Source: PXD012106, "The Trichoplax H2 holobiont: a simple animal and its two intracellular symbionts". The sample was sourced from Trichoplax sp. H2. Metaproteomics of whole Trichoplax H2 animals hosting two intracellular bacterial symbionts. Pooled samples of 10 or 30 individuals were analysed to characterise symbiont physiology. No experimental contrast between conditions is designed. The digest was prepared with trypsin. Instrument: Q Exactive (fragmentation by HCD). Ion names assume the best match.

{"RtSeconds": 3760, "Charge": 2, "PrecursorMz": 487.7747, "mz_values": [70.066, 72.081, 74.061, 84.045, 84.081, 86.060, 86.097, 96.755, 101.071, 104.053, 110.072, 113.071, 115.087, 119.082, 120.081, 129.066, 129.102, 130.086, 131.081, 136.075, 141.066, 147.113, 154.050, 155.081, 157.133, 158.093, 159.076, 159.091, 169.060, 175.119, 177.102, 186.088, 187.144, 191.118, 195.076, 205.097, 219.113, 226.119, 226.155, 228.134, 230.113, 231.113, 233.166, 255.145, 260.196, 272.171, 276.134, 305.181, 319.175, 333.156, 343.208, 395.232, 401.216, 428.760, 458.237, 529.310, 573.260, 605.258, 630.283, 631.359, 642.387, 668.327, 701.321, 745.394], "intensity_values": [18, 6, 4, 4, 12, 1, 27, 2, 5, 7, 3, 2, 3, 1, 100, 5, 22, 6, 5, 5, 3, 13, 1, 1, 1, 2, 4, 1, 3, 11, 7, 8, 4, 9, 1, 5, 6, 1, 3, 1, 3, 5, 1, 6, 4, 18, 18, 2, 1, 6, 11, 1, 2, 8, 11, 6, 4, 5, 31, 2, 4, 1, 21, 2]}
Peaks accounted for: y1 = 175.119, y2 = 272.171, y3 = 401.216, y4 = 529.310, y5 = 642.387, y6^2 = 395.232, b2 = 186.088, b3 = 333.156, y2-NH3 = 255.145, b2-NH3 = 169.060, a2 = 158.093, immonium P = 70.066, immonium E-H2O = 84.045, immonium K-NH3 = 84.081, immonium L/I = 86.097, immonium F = 120.081
Potential peptides:
1. ANFLKEPR	0.99
Modified residues: none
Formula: C44H71N13O12
Error: +0.3 ppm
Protein: Sec16 Sec23-binding domain-containing protein (TRIADDRAFT_64202, B3S631)
Residues: 336-343
Residues whose order the peaks leave open: A1-N2